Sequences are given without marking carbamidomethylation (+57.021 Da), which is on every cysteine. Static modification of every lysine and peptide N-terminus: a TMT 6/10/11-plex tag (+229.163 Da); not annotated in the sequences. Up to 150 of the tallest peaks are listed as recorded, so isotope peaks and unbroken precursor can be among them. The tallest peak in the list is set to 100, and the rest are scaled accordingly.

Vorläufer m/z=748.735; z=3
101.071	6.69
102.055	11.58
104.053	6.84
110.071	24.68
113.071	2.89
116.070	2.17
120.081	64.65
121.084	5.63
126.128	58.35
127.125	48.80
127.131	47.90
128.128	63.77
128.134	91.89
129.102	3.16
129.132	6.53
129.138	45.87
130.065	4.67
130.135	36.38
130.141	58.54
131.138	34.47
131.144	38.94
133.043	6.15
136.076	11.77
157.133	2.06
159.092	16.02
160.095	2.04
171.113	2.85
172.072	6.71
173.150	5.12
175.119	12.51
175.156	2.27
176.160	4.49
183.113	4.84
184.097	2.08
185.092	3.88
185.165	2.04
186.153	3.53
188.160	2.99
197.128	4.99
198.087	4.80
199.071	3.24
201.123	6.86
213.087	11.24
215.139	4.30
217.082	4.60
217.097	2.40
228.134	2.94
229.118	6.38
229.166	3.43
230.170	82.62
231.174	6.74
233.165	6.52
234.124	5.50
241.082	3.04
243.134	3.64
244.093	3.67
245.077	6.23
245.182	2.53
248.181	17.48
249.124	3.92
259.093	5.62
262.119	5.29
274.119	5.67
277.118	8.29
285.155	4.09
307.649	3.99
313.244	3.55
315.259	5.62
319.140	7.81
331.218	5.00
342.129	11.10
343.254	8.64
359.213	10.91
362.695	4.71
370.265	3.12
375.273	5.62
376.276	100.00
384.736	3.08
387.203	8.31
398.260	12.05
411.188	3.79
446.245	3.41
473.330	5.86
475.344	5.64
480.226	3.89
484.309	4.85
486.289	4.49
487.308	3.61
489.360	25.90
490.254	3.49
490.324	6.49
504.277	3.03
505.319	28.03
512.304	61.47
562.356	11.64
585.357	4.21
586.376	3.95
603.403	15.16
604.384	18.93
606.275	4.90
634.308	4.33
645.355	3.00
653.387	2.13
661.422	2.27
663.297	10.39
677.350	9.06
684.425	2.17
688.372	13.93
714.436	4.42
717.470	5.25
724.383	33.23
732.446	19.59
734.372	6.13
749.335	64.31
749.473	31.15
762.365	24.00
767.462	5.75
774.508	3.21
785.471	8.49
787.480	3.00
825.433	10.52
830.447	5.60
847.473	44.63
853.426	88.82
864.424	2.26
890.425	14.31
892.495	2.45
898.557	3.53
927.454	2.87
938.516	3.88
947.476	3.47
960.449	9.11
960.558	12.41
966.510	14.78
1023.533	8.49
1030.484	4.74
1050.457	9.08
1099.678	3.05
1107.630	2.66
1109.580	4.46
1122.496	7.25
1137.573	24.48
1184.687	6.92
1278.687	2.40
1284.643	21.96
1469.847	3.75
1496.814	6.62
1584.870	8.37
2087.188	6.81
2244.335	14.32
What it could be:
* PANPDEIGNFIDENLK (confidence 0.99)
Modified residues: only the fixed ones
Matched intensity: 66%
From protein: Cadherin-1 (CDH1, P12830)
Order not fixed by the main ion series: P1-A2, P4-D5
Assignments: 102.055 immonium E | 120.081 immonium F | 121.084 immonium F M+1 | 126.128 reporter | 127.125 reporter | 127.131 reporter | 128.128 reporter | 128.134 reporter | 129.132 reporter | 129.138 reporter | 130.135 reporter | 130.141 reporter | 131.138 reporter | 131.144 reporter | 171.113 int. IG | 172.072 int. GN | 185.092 int. PD-CO | 201.123 int. ID-CO | 213.087 int. PD | 215.139 int. EI-CO | 217.082 int. DE-CO | 228.134 int. NL | 229.118 int. ID | 230.170 tag ion | 231.174 tag ion M+1 | 234.124 int. NF-CO | 243.134 int. EI | 244.093 int. EN | 245.077 int. DE | 245.182 y2++ | 262.119 int. NF | 285.155 int. IGN | 319.140 int. GNF | 342.129 int. PDE | 370.265 a2 | 376.276 y1 | 398.260 b2 | 484.309 a3 | 489.360 y2 | 512.304 b3 | 586.376 y3-NH3 | 603.403 y3 | 714.436 y4-H2O | 724.383 b5 | 732.446 y4 | 825.433 a6 | 830.447 y5-NH3 | 847.473 y5 | 853.426 b6 | 938.516 a7 | 960.558 y6 | 966.510 b7 | 1023.533 b8 | 1107.630 y7 | 1109.580 a9 | 1137.573 b9 | 1278.687 y9 | 1284.643 b10

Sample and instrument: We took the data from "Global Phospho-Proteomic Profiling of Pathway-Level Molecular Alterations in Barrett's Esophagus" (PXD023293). Organism(s): Homo sapiens. Enzymatic digestion was performed using trypsin. The mass spectrometer was Q Exactive HF-X. Charge deconvolution was applied to those fragments whose charge was readable.